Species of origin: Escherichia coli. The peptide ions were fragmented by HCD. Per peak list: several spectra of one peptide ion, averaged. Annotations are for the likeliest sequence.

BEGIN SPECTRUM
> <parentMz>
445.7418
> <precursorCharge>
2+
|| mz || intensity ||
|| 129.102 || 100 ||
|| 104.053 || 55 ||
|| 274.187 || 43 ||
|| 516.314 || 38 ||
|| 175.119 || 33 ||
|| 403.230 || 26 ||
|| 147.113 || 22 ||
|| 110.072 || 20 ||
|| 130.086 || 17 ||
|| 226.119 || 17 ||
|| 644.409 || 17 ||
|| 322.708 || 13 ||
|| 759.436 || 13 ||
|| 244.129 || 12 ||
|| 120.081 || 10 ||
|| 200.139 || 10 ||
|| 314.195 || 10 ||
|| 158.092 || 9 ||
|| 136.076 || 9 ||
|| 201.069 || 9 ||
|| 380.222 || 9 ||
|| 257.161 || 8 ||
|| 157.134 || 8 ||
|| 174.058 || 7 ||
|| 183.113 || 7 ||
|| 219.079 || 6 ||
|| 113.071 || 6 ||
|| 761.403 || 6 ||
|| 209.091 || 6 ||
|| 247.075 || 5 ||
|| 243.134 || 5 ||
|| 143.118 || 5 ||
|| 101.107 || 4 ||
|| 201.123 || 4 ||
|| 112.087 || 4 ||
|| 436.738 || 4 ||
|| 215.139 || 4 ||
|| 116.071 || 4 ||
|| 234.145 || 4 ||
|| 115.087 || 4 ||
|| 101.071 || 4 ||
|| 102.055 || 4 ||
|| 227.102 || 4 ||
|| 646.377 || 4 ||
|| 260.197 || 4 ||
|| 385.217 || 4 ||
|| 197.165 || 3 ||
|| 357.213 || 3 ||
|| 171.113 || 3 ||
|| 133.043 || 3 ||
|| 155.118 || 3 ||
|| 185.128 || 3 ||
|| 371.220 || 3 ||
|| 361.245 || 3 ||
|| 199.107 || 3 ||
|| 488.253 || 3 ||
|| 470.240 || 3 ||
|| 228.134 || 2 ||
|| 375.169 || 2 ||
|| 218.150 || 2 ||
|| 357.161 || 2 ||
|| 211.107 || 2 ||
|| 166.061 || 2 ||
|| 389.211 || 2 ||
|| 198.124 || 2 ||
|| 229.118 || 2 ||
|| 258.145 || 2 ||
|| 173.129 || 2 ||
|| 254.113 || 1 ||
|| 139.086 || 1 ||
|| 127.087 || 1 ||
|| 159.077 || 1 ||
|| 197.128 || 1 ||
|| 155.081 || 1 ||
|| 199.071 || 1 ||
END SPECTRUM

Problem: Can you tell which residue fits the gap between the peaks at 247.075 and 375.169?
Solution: A difference of 128.094 is observed; it matches lysine (K), residue mass 128.095.

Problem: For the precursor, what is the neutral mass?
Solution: 889.469 Da, found by subtracting 1.00728 from the m/z and multiplying the difference by 2.

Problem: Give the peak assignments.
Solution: 101.107 is immonium K, 102.055 is immonium E, 104.053 is immonium M, 112.087 is immonium R-NH3, 158.092 is y1-NH3, 175.119 is y1, 201.123 is internal-EV-CO, 211.107 is internal-EV-H2O, 215.139 is internal-IE-CO, 219.079 is a2, 229.118 is internal-EV, 243.134 is internal-IE, 244.129 is internal-DK, 247.075 is b2, 257.161 is y2-NH3, 274.187 is y2, 314.195 is y5-NH3^2, 322.708 is y5^2, 357.161 is b3-H2O, 357.213 is internal-DKI, 371.220 is y6-H2O^2, 375.169 is b3, 380.222 is y6^2, 385.217 is y3-H2O, 403.230 is y3, 436.738 is parent-H2O^2, 470.240 is b4-H2O, 488.253 is b4, 516.314 is y4, 644.409 is y5, 759.436 is y6

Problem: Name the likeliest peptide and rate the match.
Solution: MDKIEVR
P(correct): 99%

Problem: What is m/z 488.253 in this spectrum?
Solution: Ion: b4. m/z: 488.253. Corresponds to the first 4 residues (MDKI), charge 1+.

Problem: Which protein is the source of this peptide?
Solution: UvrABC system protein A (uvrA, P0A698), residues 1 to 7.

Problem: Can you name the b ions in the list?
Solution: b2, b3 and b4.

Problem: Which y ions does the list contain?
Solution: y1, y2, y3, y4, y5 and y6.